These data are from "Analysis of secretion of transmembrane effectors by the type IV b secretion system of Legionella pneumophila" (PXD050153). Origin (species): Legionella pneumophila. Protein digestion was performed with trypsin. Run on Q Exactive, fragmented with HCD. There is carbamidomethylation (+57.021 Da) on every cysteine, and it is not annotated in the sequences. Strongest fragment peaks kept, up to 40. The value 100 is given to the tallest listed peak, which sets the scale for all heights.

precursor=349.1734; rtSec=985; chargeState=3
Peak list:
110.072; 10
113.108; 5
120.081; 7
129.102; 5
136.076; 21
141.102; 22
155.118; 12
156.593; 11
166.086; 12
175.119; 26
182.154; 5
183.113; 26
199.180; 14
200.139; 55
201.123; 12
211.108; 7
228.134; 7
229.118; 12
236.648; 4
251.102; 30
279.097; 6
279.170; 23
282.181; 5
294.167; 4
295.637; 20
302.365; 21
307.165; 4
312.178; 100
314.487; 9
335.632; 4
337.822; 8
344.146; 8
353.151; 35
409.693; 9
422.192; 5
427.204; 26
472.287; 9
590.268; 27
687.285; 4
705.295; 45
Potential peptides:
  NLIDYDHR 99%
Modifications: none | Elemental formula: C45H68N14O15 | Bonds covered: 6 of 7 | Protein: Penicillin-binding protein 1A (JBJ86_05290, A0AAN5T091) | Measured neutral mass: 1044.498 Da
Peak labels: 312.178 y2+; 200.139 a2+; 705.295 y5+; 353.151 y5++; 251.102 DY-CO internal; 590.268 y4+; 175.119 y1+; 427.204 y3+; 136.076 immonium Y; 295.637 y4++; 201.123 ID-CO internal; 229.118 ID internal; 156.593 y2++; 110.072 immonium H; 409.693 y6++; 344.146 y5-H2O++; 228.134 b2+; 211.108 b2-NH3+; 279.097 DY internal; 294.167 y2-H2O+; 687.285 y5-H2O+